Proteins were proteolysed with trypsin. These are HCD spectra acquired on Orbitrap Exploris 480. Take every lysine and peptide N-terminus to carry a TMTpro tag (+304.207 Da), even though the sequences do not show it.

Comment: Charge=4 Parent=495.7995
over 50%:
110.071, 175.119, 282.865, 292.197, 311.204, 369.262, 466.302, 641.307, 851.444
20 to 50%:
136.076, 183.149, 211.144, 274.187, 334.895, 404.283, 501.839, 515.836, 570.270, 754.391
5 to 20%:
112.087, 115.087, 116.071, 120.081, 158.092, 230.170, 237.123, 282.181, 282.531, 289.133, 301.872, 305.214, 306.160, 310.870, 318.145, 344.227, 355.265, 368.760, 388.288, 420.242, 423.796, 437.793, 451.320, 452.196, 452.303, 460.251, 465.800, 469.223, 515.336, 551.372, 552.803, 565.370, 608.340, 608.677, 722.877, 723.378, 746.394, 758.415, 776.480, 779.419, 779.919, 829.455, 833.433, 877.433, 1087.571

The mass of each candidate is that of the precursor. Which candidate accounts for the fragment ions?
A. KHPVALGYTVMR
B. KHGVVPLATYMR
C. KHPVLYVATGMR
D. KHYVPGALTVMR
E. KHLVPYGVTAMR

Candidate B: KHGVVPLATYMR.

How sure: very strong, 99%
Peak identities:
110.071 imm. H
112.087 imm. R-NH3
136.076 imm. Y
158.092 y1-NH3
175.119 y1
183.149 internal PL-CO
211.144 internal PL
282.181 internal PLA
289.133 y2-NH3
292.197 b2 3+
305.214 cleaved tag
306.160 y2
311.204 b3 3+
344.227 b4 3+
369.262 b1 2+
437.793 b2 2+
452.196 y3-NH3
466.302 b3 2+
469.223 y3
515.836 b4 2+
565.370 b5 2+
570.270 y4
641.307 y5
754.391 y6
833.433 y7-H2O
851.444 y7